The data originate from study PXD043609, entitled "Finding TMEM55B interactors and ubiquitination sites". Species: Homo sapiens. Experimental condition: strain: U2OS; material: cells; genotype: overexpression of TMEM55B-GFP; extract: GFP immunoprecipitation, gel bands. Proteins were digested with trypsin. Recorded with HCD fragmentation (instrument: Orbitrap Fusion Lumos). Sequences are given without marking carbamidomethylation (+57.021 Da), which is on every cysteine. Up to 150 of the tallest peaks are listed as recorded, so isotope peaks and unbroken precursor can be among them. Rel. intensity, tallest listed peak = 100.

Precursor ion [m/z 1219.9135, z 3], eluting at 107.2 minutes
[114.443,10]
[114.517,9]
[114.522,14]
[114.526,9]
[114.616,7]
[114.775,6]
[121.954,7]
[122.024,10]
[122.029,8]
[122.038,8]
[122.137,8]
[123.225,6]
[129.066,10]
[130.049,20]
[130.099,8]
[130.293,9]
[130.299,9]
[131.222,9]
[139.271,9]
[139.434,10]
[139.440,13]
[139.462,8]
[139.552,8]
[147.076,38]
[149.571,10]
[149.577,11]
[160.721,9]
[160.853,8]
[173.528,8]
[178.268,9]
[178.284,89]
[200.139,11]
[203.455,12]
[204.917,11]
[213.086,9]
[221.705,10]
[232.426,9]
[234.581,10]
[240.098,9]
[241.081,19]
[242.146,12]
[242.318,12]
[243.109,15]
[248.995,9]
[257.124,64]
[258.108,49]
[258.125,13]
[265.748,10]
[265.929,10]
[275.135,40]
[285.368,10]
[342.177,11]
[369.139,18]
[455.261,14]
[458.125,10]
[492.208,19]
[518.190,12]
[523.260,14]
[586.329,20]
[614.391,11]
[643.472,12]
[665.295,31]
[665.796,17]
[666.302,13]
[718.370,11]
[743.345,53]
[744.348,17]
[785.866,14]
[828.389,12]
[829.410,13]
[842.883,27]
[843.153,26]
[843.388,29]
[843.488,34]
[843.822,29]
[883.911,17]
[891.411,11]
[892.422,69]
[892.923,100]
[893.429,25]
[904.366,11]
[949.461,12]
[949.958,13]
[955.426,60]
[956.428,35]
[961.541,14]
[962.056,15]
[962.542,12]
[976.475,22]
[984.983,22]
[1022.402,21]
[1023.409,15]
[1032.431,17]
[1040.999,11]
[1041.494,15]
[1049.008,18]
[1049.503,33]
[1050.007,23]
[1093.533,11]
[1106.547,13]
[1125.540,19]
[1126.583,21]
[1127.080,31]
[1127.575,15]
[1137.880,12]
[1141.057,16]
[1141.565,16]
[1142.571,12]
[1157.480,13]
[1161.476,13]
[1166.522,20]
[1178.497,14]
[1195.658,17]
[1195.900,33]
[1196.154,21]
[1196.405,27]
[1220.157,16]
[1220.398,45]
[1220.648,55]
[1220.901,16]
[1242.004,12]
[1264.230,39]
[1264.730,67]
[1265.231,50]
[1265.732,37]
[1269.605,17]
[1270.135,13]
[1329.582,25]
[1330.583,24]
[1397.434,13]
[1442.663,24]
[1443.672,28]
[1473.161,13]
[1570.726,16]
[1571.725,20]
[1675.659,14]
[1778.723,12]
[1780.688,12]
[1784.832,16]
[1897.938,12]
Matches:
  NITGHGYPDPNYLQNVLAELAAQGVTEDCLEQQ (probable)
Elemental formula: C157H241N43O56S | Cleavages seen: 15 of 32 | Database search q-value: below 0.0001 | Measured neutral mass: 3656.719 Da | Stretches of unproven order: N1-H5, G6-Y7, P8-D9, P10-N11, L17-E19, L20-A21, A22-Q23, G24-V25, T26-E31
Peak annotations: y1 (147.076); y2 (275.135); y8 (1022.402); y10 (1178.497); b5 (523.260); b7 (743.345); b9 (955.426); b11 (1166.522); b12 (1329.582); b12++ (665.295); b13 (1442.663); b14 (1570.726); b14++ (785.866); b15++ (842.883); b16++ (892.422); b19++ (1049.008); b21++ (1141.057); y1-H2O (129.066); y1-NH3 (130.049); y2-H2O (257.124); y2-NH3 (258.108); y10-NH3 (1161.476); b16-NH3++ (883.911); a2 (200.139); internal QNV (342.177); internal LQNV (455.261); internal EDCL (518.190); y2-H2O iso1 (258.125); b12++ iso1 (665.796); b12++ iso2 (666.302); b7 iso1 (744.348); b15++ iso1 (843.388); b16++ iso1 (892.923); b16++ iso2 (893.429); b9 iso1 (956.428); y8 iso1 (1023.409); b19++ iso1 (1049.503); b19++ iso2 (1050.007); b21++ iso1 (1141.565); b12 iso1 (1330.583); b13 iso1 (1443.672); b14 iso1 (1571.725)